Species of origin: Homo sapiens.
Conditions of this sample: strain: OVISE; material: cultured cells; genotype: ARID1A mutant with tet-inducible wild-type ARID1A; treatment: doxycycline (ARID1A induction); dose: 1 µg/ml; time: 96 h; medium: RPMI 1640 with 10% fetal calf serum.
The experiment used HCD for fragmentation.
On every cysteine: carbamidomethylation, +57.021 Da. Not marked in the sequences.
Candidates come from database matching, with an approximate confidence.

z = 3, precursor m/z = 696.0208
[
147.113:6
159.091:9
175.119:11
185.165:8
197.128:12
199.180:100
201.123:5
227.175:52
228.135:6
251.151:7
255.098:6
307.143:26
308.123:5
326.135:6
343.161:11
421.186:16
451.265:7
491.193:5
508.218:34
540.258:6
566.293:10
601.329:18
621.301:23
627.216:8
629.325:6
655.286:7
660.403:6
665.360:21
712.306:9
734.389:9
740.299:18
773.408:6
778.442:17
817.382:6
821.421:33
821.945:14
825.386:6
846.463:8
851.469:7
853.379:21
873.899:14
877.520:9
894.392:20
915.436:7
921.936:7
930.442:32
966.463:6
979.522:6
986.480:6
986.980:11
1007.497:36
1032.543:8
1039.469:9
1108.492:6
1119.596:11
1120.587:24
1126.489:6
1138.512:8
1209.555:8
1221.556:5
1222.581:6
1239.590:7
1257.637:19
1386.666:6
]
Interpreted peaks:
147.113 → y1
159.091 → imm(W)
199.180 → a2
201.123 → SL internal
227.175 → b2
228.135 → LN internal
251.151 → HL internal
307.143 → y2
343.161 → LND internal
421.186 → y3
491.193 → y4-17
508.218 → y4
621.301 → y5
629.325 → y10^2
734.389 → y6
821.421 → y7
873.899 → y14^2
921.936 → y15-17^2
930.442 → y15^2
966.463 → b8
986.980 → y16^2
1007.497 → y8
1120.587 → y9
1257.637 → y10
1386.666 → y11
ID: ILLNDMEHLWSLLSNCK - 0.99
Modified residues: only the fixed ones | Chemical formula: C92H148N24O27S2 | Monoisotopic mass: 2085.0387 Da | Share of listed intensity explained: 58% | Bond coverage: 14 of 16 | Protein's organism: Homo sapiens | Residues whose order the peaks leave open: N4-M6